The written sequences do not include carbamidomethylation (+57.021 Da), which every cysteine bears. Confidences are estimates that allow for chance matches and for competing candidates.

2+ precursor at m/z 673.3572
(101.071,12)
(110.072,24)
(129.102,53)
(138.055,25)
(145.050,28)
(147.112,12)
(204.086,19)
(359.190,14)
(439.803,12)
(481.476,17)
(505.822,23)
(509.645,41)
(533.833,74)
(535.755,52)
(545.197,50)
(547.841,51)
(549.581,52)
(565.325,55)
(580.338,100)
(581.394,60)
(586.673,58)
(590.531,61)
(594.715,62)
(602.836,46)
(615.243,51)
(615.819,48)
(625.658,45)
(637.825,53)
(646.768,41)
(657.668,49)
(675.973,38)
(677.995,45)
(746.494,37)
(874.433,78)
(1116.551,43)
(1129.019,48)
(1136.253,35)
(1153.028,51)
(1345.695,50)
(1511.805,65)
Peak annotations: y9 (874.433), y11 (1116.551), b3 (359.190), Imm-Q (101.071)
Best hit: TKEIAETAGAQAR
Match confidence: highly likely, 90%
Modifications: none; Calculated monoisotopic mass: 1344.6997 Da; Error: +0.1 ppm; Bond coverage: 3 of 12; Source protein: ADP-ribosylation factor GTPase activating protein 1, putative (Tb11.01.6060, Q381Z1); Position in protein: 199-211; Taxon: Trypanosoma brucei; Measured neutral mass: 1344.700 Da

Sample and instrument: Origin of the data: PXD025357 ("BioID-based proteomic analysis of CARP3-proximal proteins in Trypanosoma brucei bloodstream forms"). Taxon: Trypanosoma brucei. Conditions of this sample: material: cells; time: bloodstream form. Proteolysis was carried out with trypsin. The experiment used Q Exactive as its mass spectrometer. Where isotope peaks gave a fragment's charge, it was converted to its singly charged m/z.